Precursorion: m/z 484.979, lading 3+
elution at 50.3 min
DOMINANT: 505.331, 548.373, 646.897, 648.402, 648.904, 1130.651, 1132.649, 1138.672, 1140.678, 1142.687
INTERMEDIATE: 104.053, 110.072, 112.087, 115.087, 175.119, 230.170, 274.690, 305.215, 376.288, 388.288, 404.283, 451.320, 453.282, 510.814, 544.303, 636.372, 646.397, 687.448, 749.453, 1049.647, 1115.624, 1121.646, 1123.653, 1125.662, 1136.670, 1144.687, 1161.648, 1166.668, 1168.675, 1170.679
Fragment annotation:
- 451.320: y1+ +K(+304.21)
- 548.373: y2+ +P
- 274.690: y2++
- 1049.647: y6+
- 404.283: b1+ +(+304.21)-V
- 505.331: b2+ +T
- 636.372: b3+ +M
- 749.453: b4+ +L
- 453.282: b5++ +R
- 687.448: y3-NH3+
- 376.288: a1+
- 104.053: imm. M
- 112.087: imm. R-NH3
- 305.215: whole tag
Peptide: (+304.21)-VTMLRPK(+304.21)
Estimated probability: 0.99
Theoretical neutral mass: 1451.9143 Da
Share of listed intensity explained: 28%
Backbone bonds with an ion: 6 of 6
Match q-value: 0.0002
Source protein: Double-strand break repair protein MRE11 (MRE11, P49959)
Position in protein: 198-204
Neutral mass: 1451.915 Da

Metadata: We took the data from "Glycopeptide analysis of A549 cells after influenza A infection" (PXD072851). Experimental condition: organism: Homo sapiens; influenza A virus; strain: A549; material: cells; fraction: F13. Protease for the digest: trypsin. Tandem mass spectra were obtained by HCD.